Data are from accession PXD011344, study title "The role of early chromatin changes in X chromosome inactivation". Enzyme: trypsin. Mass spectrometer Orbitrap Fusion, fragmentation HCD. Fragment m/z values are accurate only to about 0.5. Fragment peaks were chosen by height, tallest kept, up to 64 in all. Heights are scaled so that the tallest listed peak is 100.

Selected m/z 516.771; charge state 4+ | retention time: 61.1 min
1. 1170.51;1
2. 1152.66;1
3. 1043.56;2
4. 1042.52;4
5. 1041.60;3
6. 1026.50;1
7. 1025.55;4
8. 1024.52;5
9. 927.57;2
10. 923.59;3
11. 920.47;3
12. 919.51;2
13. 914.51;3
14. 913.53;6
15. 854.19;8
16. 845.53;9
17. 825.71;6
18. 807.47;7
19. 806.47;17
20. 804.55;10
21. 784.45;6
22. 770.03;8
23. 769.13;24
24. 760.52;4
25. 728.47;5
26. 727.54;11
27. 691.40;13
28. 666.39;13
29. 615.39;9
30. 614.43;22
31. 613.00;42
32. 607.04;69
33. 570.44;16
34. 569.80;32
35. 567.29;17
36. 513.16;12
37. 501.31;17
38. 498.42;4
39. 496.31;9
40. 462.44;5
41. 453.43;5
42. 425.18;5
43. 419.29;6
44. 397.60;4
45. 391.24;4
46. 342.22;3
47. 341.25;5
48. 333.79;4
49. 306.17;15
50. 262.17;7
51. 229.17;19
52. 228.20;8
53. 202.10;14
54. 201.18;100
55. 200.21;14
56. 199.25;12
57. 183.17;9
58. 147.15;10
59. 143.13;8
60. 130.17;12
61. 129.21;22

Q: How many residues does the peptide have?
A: 18 amino acid residues.

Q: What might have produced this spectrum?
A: {"DLEGLSQRLEEKVAAYDK": "99%"}

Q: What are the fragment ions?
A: y1-H2O 129.21; y1 147.15; a2 201.18; b2 229.17; y2 262.17; y6^2+ 333.79; y3 425.18; y8^2+ 462.44; y4 496.31; y13^3+ 513.16; y5 567.29; y15^3+ 569.80; y16-H2O^3+ or y16-NH3^3+ 607.04; y16^3+ 613.00; y6 666.39; y13^2+ 769.13; y14^2+ 825.71; y15^2+ 854.19; y8 923.59

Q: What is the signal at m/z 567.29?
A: Ion y5 is the peak at m/z 567.29: the last 5 residues (AAYDK), charge 1+.

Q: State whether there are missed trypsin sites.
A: 2 missed: after R8 and K12.